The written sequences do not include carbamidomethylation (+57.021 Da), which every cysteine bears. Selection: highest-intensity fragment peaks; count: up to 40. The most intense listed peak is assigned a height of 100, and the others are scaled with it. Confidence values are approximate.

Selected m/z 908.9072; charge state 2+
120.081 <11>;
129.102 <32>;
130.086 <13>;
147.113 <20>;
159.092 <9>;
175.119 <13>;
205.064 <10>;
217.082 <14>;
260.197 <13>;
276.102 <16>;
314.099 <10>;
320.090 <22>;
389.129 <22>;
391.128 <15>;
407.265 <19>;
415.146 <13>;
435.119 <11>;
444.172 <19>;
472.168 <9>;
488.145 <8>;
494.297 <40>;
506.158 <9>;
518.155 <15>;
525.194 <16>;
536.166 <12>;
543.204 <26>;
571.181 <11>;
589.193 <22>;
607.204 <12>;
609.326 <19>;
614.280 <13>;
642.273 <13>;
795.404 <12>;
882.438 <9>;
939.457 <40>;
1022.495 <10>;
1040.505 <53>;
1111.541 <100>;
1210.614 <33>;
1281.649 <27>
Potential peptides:
- TDDGM[Oxidation]AVATGSWDSFLK (99%)
PTMs: oxidation on M5
Molecular formula: C78H117N19O29S
Theoretical neutral mass: 1815.7985 Da
Precursor error: +0.7 ppm
Explained intensity: 87%
Bond coverage: 14 of 16
Order not fixed by the main ion series: T1-D2, D3-G4
Annotation: 147.113 is y1 +K, 260.197 is y2 +L, 407.265 is y3 +F, 494.297 is y4 +S, 609.326 is y5 +D, 795.404 is y6 +W, 882.438 is y7 +S, 939.457 is y8 +G, 1040.505 is y9 +T, 1111.541 is y10 +A, 1210.614 is y11 +V, 1281.649 is y12 +A, 217.082 is b2 +TD, 389.129 is b4 +DG, 536.166 is b5 +M[Oxidation], 607.204 is b6 +A, 129.102 is y1-H2O, 130.086 is y1-NH3, 1022.495 is y9-H2O, 314.099 is b3-H2O, 472.168 is b5-CH4SO, 518.155 is b5-H2O, 543.204 is b6-CH4SO, 589.193 is b6-H2O, 642.273 is b7-CH4SO, 205.064 is internal-GM[Oxidation], 276.102 is internal-GM[Oxidation]A, 320.090 is internal-DGM[Oxidation], 391.128 is internal-DGM[Oxidation]A, 435.119 is internal-DDGM[Oxidation], 120.081 is imm. F, 159.092 is imm. W

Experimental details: The sample under study is from Homo sapiens. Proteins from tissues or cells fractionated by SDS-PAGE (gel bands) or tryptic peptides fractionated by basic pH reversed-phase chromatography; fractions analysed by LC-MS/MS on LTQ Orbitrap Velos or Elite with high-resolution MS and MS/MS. Conditions of this sample: clinical group: histologically normal; time: fetal; material: liver; extract: basic reversed-phase peptide fractionation; method: basic reversed-phase fractionation, LTQ Orbitrap Elite; fraction: 22. How were the ions fragmented? By HCD.